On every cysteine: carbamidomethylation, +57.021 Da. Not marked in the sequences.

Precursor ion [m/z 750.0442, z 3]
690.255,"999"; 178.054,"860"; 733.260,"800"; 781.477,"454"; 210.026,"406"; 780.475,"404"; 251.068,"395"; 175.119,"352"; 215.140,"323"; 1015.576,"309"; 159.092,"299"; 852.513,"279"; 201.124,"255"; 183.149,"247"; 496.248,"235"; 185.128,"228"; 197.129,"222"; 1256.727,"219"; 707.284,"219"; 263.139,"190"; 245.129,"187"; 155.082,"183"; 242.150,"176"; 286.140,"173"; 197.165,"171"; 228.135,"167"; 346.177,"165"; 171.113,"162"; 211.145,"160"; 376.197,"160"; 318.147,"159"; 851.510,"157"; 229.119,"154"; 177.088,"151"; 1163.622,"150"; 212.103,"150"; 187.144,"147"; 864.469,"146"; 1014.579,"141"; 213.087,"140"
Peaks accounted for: y(1) = 175.119 | y(6)^2+ = 376.197 | y(7) = 864.469 | y(10) = 1163.622 | b(3) = 346.177 | a(2) = 171.113
Match: TPFLMSGTSYADLLPHDVQR
Conf.: 0.90
PTMs: none
Elemental formula: C100H154N26O31S
Share of listed intensity explained: 10%
Bonds covered: 5 of 19
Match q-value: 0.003

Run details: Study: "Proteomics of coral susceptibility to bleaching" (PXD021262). The sample: organism: Montipora capitata; material: coral tissue and skeletal matrix. Digestion was done with trypsin. The spectra come from Q Exactive, and fragmentation was by HCD.